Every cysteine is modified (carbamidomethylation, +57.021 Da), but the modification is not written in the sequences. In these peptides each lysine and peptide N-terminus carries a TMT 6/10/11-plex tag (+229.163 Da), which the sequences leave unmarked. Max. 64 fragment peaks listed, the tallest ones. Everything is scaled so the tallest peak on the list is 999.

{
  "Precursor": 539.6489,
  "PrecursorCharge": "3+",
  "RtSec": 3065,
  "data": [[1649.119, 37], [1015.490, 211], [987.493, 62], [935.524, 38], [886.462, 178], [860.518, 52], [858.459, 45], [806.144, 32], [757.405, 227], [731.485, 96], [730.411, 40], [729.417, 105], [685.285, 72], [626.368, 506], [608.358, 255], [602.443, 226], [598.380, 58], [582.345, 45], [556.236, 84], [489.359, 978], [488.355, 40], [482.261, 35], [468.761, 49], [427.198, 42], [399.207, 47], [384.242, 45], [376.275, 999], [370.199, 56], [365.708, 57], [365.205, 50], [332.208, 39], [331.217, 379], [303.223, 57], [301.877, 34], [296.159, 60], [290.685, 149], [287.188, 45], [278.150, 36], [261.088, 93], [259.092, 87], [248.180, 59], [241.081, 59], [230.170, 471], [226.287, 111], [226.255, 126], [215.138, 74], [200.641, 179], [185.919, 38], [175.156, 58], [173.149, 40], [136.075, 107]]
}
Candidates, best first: {"TPPTMEEILK": "near certain"}
Mods: only the fixed ones
Precursor error: -0.7 ppm
Share of listed intensity explained: 75%
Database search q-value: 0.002
Observed mass: 1615.925 Da
Order not fixed by the main ion series: P2-T4
Annotated peaks:
376.28: y(1)
489.36: y(2)
602.44: y(3)
731.49: y(4)
860.52: y(5)
331.22: b(1)
626.37: b(4)
757.41: b(5)
886.46: b(6)
1015.49: b(7)
608.36: b(4)-H2O
303.22: a(1)
729.42: a(5)
858.46: a(6)
987.49: a(7)
241.08: internal EE-H2O
259.09: internal EE
261.09: internal ME
278.15: internal PPT-H2O
296.16: internal PPT
427.20: internal PPTM
685.29: internal PPTMEE
230.17: tag ion

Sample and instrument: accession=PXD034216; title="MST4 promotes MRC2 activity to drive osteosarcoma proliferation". The origin of the sample is Homo sapiens. The sample: strain: SaOS-2; material: osteosarcoma cells; tmt mix: MST4 overexpression and empty vector control, three replicates each. The digesting enzyme was trypsin. Measured on Orbitrap Fusion (HCD).